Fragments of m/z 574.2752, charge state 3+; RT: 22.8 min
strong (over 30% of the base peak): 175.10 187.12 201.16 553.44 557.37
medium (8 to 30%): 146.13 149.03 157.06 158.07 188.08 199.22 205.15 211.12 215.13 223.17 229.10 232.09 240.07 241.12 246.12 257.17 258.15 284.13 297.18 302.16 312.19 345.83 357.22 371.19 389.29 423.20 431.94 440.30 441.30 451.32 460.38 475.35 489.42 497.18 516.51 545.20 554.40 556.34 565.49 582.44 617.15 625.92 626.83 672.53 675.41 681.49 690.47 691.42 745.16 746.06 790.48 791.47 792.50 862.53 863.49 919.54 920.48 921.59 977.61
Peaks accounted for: y1 at 175.10, a2 at 187.12, b2 at 215.13, y2 at 312.19, y7++ at 431.94, y3 at 440.30, y3 M+1 at 441.30, y8++ at 489.42, b10++ or b14+++ at 516.51, y4 at 553.44, y4 M+1 at 554.40, y10++ at 582.44, y11++ at 625.92, y5 at 690.47, y5 M+1 at 691.42, y6 at 791.47, y6 M+1 at 792.50, y7 at 862.53, y8 at 977.61
Call: DVQQSGEDATHLQHR [high, 99%]
PTMs: none
Molecular formula: C69H109N25O27
Calculated monoisotopic mass: 1719.7925 Da
Bond coverage: 11 of 14
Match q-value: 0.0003
Protein match: IF rod domain-containing protein (Tb11.52.0008, Q382P4)
Protein positions: 292-306
Order not shown by the fragments: D1-V2, G6-E7

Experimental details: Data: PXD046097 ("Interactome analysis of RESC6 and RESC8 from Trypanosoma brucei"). The sample material stems from Trypanosoma brucei. The study asks how the organizer protein RESC14 shapes protein interactions within the RNA editing substrate binding complex in Trypanosoma brucei mitochondria. RESC6 and RESC8 were TurboID-tagged in a RESC14 RNAi background, biotinylated mitochondrial proteins were pulled down with streptavidin, and the parental 29-13 cells served as the negative control. Experimental condition: strain: procyclic form 29-13; material: mitochondrial extract; extract: streptavidin pulldown of biotinylated proteins; genotype: RESC6-TurboID, RESC14 RNAi. The proteins underwent trypsin digestion. Tandem mass spectra were obtained on Orbitrap Fusion Lumos by means of HCD fragmentation. Low-resolution MS/MS; allow 0.5 m/z on fragment masses.